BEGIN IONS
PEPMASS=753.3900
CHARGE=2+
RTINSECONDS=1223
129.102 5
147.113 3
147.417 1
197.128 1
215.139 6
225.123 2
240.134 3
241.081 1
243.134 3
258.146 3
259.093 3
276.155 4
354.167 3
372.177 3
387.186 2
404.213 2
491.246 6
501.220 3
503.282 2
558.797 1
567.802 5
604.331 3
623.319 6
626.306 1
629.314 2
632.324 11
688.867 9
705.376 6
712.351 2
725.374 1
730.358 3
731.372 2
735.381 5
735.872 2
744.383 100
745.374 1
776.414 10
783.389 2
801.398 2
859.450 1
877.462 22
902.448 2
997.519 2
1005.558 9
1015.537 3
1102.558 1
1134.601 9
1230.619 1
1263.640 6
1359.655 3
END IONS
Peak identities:
m/z 129.102: y(1)-H2O
m/z 147.113: y(1)
m/z 215.139: a(2)
m/z 225.123: b(2)-H2O
m/z 241.081: internal-EE-H2O
m/z 243.134: b(2)
m/z 258.146: y(2)-H2O
m/z 259.093: internal-EE
m/z 276.155: y(2)
m/z 354.167: b(3)-H2O
m/z 372.177: b(3)
m/z 387.186: y(3)-NH3
m/z 404.213: y(3)
m/z 491.246: y(4)
m/z 501.220: b(4)
m/z 503.282: y(9) 2+
m/z 558.797: y(10)-H2O 2+
m/z 567.802: y(10) 2+
m/z 604.331: y(5)
m/z 623.319: y(11)-H2O 2+
m/z 629.314: b(5)
m/z 632.324: y(11) 2+
m/z 688.867: y(12) 2+
m/z 705.376: y(6)
m/z 712.351: b(6)-H2O
m/z 730.358: b(6)
m/z 744.383: precursor-H2O 2+
m/z 776.414: y(7)
m/z 783.389: b(7)-H2O
m/z 801.398: b(7)
m/z 859.450: y(8)-H2O
m/z 877.462: y(8)
m/z 902.448: b(8)
m/z 997.519: b(9)-H2O
m/z 1005.558: y(9)
m/z 1015.537: b(9)
m/z 1102.558: b(10)
m/z 1134.601: y(10)
m/z 1230.619: b(11)
m/z 1263.640: y(11)
m/z 1359.655: b(12)
Plausible peptides:
1. ELEEKTATLSQEK | high, 99%
Modified residues: none
Calculated monoisotopic mass: 1504.7621 Da
Stretches of unproven order: none

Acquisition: Experimental condition: run type: standard. Ion dissociation was performed by HCD. Origin: chemical peptide synthesis.